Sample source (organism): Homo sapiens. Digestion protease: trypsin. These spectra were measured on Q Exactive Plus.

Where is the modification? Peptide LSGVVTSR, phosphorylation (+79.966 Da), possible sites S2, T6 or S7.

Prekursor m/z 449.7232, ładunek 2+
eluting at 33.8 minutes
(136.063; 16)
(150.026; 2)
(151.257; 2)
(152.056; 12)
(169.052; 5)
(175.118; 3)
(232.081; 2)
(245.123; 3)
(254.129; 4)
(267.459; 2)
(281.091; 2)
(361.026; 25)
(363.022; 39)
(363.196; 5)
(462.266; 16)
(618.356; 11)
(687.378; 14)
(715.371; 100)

Position of the modification: S2. Written out: LS(ph)GVVTSR. The ions y3+ at 363.196, y4+ at 462.266 and y6+ at 618.356 fit S2 and not T6. S2, not S7, is consistent with y3+ at 363.196, y4+ at 462.266 and y6+ at 618.356.

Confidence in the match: high, 99%
Annotated peaks: 175.118 -> y1+, 245.123 -> y2-NH3+, 281.091 -> b2+, 363.196 -> y3+, 462.266 -> y4+, 618.356 -> y6+, 687.378 -> y7-H3PO4+